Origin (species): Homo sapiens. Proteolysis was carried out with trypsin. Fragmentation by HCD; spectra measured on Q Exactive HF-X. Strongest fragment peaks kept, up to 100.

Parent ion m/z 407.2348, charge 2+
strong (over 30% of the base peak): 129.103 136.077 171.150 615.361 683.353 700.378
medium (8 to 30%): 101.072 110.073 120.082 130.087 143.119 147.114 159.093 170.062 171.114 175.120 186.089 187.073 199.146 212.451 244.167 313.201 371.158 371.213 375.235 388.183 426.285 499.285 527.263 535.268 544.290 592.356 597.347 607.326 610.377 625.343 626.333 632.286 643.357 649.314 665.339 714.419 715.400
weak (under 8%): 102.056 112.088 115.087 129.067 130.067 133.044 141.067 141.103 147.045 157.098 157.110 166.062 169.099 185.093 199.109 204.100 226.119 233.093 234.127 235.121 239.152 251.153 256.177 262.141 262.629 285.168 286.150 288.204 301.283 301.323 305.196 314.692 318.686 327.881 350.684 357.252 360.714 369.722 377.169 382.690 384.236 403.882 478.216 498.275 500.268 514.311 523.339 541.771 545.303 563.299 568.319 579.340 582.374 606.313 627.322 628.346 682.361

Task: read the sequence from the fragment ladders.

Precursor m/z = 407.2348, charge = 2+, neutral mass = 812.455 Da.

y-ion series, C-terminus onward, starting at 19.018 (water plus a proton):
y2 204.100: +185.082 = a mass that would fit A + N, or G + Q
y4 388.183: +184.083 = a mass that would fit P + S
y5 544.290: +156.107 = R
y6 643.357: +99.067 = V
y7 700.378: +57.021 = G
Gap between the last y ion and the whole peptide (MH+): 113.08 = L/I

Beginning at a proton (1.007), read the b ions from the N-terminus:
b2 171.114: +170.107 = a mass that would fit A + V, or G + L/I
b4 426.285: +255.171 = a mass that would fit R + V
b5 523.339: +97.054 = P
b6 610.377: +87.038 = S
Spacing between the final b ion and MH+ minus water: 185.07 = a mass that would fit A + N, or G + Q

Putting the steps together: LGVRPS(185.082 Da). This is not a full sequence. Leu and Ile weigh the same, so both are written L.

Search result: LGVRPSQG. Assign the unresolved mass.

QG accounts for the 185.082 gap (calc. 185.080).
Its calculated mass is 812.450 Da, and the precursor gives 812.455.

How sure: high, 99%
Fragment annotation:
Q immonium	101.07
R-NH3 immonium	112.09
a2	143.12
b2	171.11
y2-H2O	186.09
y2-NH3	187.07
y2	204.10
int(GVR)	313.20
b7-H2O^2	360.71
b7^2	369.72
y4-NH3	371.16
y4	388.18
b4	426.29
b5	523.34
y5-NH3	527.26
y5	544.29
a6	582.37
b6-H2O	592.36
b6	610.38
y6-H2O	625.34
y6-NH3	626.33
y6	643.36
y7-NH3	683.35
y7	700.38